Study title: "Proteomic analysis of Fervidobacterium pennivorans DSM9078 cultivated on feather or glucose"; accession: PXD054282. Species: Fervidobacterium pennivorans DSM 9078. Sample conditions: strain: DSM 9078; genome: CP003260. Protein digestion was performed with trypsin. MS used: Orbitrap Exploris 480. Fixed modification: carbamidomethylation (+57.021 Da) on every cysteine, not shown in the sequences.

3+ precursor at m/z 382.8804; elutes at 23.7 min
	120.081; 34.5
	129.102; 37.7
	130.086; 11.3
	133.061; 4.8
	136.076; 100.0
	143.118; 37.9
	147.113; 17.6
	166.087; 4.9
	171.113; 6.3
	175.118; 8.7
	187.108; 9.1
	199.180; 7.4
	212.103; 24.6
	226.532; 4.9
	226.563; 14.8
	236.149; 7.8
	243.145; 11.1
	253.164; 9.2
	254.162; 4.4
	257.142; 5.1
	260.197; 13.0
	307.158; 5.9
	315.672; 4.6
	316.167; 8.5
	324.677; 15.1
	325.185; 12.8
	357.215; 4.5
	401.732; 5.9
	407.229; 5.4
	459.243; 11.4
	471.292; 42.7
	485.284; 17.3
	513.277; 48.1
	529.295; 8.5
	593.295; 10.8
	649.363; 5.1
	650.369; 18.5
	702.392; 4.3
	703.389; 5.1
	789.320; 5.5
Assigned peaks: y1 at 147.113, y2 at 260.197, y4 at 471.292, y4^2 at 236.149, b4 at 513.277, b4^2 at 257.142, y1-H2O at 129.102, y1-NH3 at 130.086, y3-NH3 at 357.215, b2-NH3 at 253.164, a4 at 485.284, internal-PN at 212.103, internal-PNL at 325.185, Imm-Y at 136.076
Rank 1: LRNEYPNLK - very high, 99%
Mods: none
Formula: C51H83N15O15
Bonds covered: 4 of 8
Organism: Fervidobacterium pennivorans
Order not shown by the fragments: L1-E4, P6-N7